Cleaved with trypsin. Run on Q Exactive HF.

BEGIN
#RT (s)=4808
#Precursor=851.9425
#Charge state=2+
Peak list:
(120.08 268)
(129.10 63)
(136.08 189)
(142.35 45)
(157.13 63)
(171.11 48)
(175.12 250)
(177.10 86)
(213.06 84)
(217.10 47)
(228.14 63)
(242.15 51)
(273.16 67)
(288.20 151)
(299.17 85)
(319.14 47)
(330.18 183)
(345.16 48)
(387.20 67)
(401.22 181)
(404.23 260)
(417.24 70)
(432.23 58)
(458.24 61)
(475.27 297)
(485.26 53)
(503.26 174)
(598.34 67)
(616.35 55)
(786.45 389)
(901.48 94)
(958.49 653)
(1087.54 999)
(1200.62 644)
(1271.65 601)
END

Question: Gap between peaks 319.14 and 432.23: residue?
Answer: The gap is 113.09, which matches leucine or isoleucine (L/I), residue mass 113.08.

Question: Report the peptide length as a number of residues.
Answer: Length: 17 residues.

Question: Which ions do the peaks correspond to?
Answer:
  175.12 y(1)
  288.20 y(2)
  417.24 y(3)
  786.45 y(7)
  901.48 y(8)
  958.49 y(9)
  1087.54 y(10)
  1200.62 y(11)
  1271.65 y(12)
  319.14 b(4)
  432.23 b(5)
  503.26 b(6)
  616.35 b(7)
  485.26 b(6)-H2O
  598.34 b(7)-H2O
  177.10 a(2)
  404.23 a(5)
  475.27 a(6)
  171.11 int(GL)
  228.14 int(GGL)
  242.15 int(QI)
  299.17 int(GGLA)
  120.08 imm(F)

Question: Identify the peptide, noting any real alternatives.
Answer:
  GFGGLAIEGDGAQIELR	0.99

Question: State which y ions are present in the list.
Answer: y1, y2, y3, y7, y8, y9, y10, y11 and y12.

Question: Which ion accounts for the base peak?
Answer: m/z 1087.54 represents y(10), namely the last 10 residues (EGDGAQIELR), charge 1+.

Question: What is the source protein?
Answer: DUF3000 domain-containing protein (F6W70_08795, A0AAD3ZZX2, Microbacterium maritypicum), residues 133 to 149; the same sequence is also encoded elsewhere (other genes: 1).

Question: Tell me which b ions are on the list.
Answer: b4, b5, b6 and b7.